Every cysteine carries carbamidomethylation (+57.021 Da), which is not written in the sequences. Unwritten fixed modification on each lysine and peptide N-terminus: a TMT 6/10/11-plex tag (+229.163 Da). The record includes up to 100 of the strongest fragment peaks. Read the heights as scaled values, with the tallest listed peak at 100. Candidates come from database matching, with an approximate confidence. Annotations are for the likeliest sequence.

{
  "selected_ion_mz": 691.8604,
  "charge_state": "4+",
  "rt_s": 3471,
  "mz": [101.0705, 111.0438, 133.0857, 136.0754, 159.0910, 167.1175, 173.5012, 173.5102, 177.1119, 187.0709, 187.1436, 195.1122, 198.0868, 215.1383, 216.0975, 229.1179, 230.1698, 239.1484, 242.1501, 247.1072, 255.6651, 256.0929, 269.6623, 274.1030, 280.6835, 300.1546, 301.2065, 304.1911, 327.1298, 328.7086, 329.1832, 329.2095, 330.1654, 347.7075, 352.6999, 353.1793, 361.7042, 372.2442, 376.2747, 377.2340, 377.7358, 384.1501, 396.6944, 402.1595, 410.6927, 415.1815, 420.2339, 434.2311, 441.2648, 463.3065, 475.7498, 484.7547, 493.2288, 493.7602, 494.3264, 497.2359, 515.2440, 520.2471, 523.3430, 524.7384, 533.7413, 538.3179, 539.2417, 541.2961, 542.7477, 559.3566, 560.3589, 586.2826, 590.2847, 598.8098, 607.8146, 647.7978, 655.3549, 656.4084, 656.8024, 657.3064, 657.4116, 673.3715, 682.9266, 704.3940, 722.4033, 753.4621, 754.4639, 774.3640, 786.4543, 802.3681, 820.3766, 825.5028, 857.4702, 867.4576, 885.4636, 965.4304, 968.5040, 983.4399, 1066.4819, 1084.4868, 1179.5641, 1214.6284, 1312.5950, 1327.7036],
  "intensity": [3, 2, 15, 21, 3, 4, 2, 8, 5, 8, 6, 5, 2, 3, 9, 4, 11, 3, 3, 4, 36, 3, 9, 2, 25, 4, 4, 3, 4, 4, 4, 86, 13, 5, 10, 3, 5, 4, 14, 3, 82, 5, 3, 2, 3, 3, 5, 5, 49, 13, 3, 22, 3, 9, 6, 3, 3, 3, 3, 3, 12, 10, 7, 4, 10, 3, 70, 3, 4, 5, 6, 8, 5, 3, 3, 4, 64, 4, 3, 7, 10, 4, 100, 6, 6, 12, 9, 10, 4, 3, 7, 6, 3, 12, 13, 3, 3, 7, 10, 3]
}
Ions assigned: {"376.2747": "y1", "463.3065": "y2", "560.3589": "y3", "280.6835": "y3^2", "657.4116": "y4", "329.2095": "y4^2", "754.4639": "y5", "377.7358": "y5^2", "825.5028": "y6", "301.2065": "b1", "372.2442": "b2", "539.2417": "b3", "820.3766": "b6", "983.4399": "b7", "1084.4868": "b8", "1312.5950": "b10", "441.2648": "b3-98", "538.3179": "b4-98", "722.4033": "b6-98", "802.3681": "b6-18", "885.4636": "b7-98", "965.4304": "b7-18", "1066.4819": "b8-18", "1179.5641": "b9-18", "1214.6284": "b10-98", "1327.7036": "b11-98", "167.1175": "int PP-28", "187.0709": "int GE", "187.1436": "int TL-28", "195.1122": "int PP", "198.0868": "int SQ-18", "215.1383": "int TL", "216.0975": "int SQ", "229.1179": "int LD", "242.1501": "int QL", "256.0929": "int GES-18", "274.1030": "int GES", "300.1546": "int LGE", "329.1832": "int SQL", "330.1654": "int TLD", "402.1595": "int GESQ", "415.1815": "int DLGE", "493.2288": "int YTLD", "101.0705": "immonium Q", "136.0754": "immonium Y", "230.1698": "intact tag"}
ID: AAS(ph)PPSYTLDLGESQLAPPPSK
Confidence in the match: near certain
PTMs: phosphorylation on S3; Molecular formula: C115[13C]8H197N26[15N]2O41P; Matched intensity: 71%; Bond coverage: 13 of 21; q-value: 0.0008; Precursor neutral mass: 2763.412 Da

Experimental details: The sample comes from Homo sapiens. Phosphoproteomic comparison of non-functioning pituitary neuroendocrine tumours grouped as non-invasive/non-recurrent, invasive and recurrent, aiming to find phosphorylation markers of recurrence after surgery. Tumour lysates were pooled per subgroup, TMT 4-plex labelled, combined, fractionated into 12 fractions and each fraction run in duplicate. Sample conditions: material: pituitary tumour tissue; clinical group: non-functioning pituitary tumour; extract: TiO2 phosphopeptide enrichment; tmt channels: non-invasive/non-recurrent (126), invasive (127, 129), recurrent (130); fraction: bRPLC fraction 2. Protease used: trypsin. Instrument used: LTQ Orbitrap. Fragmentation used: HCD.